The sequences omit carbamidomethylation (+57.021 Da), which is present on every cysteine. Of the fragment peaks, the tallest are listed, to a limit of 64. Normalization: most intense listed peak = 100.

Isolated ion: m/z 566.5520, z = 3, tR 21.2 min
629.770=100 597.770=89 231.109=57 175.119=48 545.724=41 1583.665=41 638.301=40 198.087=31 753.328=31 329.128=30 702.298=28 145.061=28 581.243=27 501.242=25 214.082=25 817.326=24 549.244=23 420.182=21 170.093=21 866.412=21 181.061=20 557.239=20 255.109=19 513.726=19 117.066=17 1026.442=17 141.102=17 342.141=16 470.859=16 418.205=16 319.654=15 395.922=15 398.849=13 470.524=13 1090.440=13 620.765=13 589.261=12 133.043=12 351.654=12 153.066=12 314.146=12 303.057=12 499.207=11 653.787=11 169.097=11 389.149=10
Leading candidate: SGS[Phospho]QPACLDHM[Oxidation]QDR
Posterior probability: 75%
Alternative assignments: SGS[Phospho]QPACLDH[Oxidation]MQDR (10%); S[Phospho]GSQPACLDHM[Oxidation]QDR (10%)
The peaks do not settle the modification site.
Source protein: Breast cancer anti-estrogen resistance protein 3 (BCAR3, O75815); Protein's organism: Homo sapiens
Peak labels for the first candidate:
629.770 y10^2
597.770 y10-CH4SO^2
175.119 y1
545.724 y8^2
638.301 y5-CH4SO
753.328 y6-CH4SO
329.128 internal PAC
702.298 y5
145.061 b2
581.243 y9^2
501.242 y4-CH4SO
214.082 b3-H3PO4
817.326 y6
549.244 y9-CH4SO^2
866.412 y7-CH4SO
557.239 internal PACLD
513.726 y8-CH4SO^2
117.066 a2
1026.442 y8-CH4SO
342.141 b4-H3PO4
418.205 y3
319.654 y5-CH4SO^2
1090.440 y8
620.765 y10-H2O^2
133.043 imm C(cam)
351.654 y5^2
389.149 internal CLD

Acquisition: Sampled organism(s): Homo sapiens. Conditions of this sample: strain: U2OS; material: cells; genotype: stable HA-RelA expression; treatment: etoposide; dose: 50 µM; time: 120 min; medium: DMEM with 10% FBS; extract: anti-HA RelA immunoprecipitation, TiO2 phosphopeptide enrichment. Digestion protease: trypsin. MS2 spectra: HCD, acquired on Q Exactive HF.